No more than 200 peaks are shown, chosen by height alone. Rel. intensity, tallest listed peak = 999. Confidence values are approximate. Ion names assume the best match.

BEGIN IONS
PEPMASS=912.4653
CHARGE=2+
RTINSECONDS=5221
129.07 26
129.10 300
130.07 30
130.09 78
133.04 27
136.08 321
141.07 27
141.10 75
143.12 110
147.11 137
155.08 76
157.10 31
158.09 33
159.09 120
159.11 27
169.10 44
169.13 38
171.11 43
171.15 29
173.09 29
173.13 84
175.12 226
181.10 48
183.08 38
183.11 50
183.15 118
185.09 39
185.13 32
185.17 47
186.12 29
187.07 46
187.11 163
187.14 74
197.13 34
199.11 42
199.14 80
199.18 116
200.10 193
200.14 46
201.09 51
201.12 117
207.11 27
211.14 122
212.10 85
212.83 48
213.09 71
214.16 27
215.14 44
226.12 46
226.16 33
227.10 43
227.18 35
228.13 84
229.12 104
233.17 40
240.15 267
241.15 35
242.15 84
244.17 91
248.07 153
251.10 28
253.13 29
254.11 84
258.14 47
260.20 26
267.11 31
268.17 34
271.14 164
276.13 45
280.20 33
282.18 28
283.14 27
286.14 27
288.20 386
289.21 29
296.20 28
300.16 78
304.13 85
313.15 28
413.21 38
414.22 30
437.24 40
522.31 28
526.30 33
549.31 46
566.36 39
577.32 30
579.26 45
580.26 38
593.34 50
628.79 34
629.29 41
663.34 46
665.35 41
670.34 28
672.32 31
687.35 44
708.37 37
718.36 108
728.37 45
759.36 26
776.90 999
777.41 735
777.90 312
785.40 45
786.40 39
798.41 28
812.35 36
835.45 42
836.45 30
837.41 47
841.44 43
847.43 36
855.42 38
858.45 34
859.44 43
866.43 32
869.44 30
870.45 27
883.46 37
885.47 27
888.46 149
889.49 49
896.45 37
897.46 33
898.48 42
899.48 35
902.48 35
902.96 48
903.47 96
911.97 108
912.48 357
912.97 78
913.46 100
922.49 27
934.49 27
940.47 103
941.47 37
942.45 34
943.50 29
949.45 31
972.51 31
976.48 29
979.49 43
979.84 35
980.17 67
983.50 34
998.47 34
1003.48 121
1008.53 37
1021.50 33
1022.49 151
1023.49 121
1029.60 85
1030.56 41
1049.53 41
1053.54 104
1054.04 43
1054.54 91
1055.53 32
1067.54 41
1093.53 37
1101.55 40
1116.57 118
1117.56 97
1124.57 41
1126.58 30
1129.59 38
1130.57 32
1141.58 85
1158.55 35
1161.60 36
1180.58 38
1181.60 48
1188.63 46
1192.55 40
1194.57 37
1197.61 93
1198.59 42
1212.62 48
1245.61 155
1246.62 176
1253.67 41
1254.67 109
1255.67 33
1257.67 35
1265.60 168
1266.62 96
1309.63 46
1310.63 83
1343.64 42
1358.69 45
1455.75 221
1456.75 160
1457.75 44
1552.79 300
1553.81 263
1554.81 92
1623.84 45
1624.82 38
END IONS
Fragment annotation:
* 158.09 = y1-NH3
* 159.09 = W immonium
* 175.12 = y1
* 183.08 = b2-NH3
* 200.10 = b2
* 253.13 = b3-H2O
* 254.11 = b3-NH3
* 271.14 = b3
* 286.14 = int DAV
* 288.20 = y2
* 289.21 = y2 iso1
* 300.16 = int LDA
* 437.24 = int PPIE
* 665.35 = int PPIELD
* 718.36 = y5
* 728.37 = y12^2
* 776.90 = y13^2
* 777.41 = y13^2 iso1
* 777.90 = y13^2 iso2
* 888.46 = y7
* 902.96 = p-H2O^2
* 903.47 = p-NH3^2
* 911.97 = p^2
* 1003.48 = y8
* 1116.57 = y9
* 1117.56 = y9 iso1
* 1245.61 = y10
* 1246.62 = y10 iso1
* 1358.69 = y11
* 1455.75 = y12
* 1456.75 = y12 iso1
* 1457.75 = y12 iso2
* 1552.79 = y13
* 1553.81 = y13 iso1
* 1554.81 = y13 iso2
* 1623.84 = y14
Candidate sequences: {"QAAPPIELDAVWEDIR as its M+1 isotope": "85%", "Q(+0.98)AAPPIELDAVWEDIR": "5%"}
Mods: none; Share of listed intensity explained: 39%; Backbone bonds with an ion: 11 of 15; Observed mass: 1822.916 Da (M+1 peak)

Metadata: Taxonomy: Homo sapiens. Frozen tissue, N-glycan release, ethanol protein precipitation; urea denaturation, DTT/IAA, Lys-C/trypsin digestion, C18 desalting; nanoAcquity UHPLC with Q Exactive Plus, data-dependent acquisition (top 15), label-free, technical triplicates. The protein sample was treated with trypsin for digestion. Fragmentation by HCD.